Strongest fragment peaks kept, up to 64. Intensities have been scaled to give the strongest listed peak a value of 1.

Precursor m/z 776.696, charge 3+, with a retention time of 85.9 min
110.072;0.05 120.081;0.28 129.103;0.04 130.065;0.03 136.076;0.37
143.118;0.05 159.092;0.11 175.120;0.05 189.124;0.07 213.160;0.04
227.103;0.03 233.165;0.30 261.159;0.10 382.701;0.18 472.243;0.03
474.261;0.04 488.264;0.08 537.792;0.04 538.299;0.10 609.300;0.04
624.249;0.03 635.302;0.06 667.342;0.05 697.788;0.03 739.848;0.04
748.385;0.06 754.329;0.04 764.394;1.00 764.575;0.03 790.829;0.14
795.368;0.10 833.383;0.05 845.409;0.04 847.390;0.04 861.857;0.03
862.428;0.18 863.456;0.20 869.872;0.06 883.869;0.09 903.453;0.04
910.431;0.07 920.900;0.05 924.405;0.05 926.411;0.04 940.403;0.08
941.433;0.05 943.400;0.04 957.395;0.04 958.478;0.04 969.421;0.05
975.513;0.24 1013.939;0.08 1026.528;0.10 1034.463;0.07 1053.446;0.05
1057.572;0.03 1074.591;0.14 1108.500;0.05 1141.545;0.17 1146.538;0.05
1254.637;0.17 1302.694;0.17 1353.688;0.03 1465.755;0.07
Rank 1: IFGESEPESHEQHWFWIGL
Reliability: 90%
Mods: none
Elemental formula: C110H146N26O31
Monoisotopic mass: 2327.0647 Da
Share of listed intensity explained: 19%
Bond coverage: 6 of 18
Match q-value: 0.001
Protein match: C-type mannose receptor 2 (Mrc2, Q64449)
Matched peaks:
- 110.072: imm. H
- 120.081: imm. F
- 159.092: imm. W
- 189.124: y2
- 233.165: a2
- 261.159: b2
- 754.329: b13(2+)
- 920.900: b15(2+)
- 941.433: y15(2+)
- 1013.939: b16(2+)
- 1034.463: y17(2+)

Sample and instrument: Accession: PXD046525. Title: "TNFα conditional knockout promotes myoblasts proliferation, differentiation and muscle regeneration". The biological material was derived from Mus musculus. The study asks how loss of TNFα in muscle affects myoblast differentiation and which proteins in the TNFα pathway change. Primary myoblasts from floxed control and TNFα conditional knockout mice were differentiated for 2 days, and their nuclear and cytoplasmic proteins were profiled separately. Sample conditions: material: primary myoblasts; genotype: floxed control (Tnf flox); time: 2 days differentiation; extract: cytoplasmic protein fraction. Proteolytic enzyme: trypsin. The spectra come from Orbitrap Exploris 480, and fragmentation was by HCD.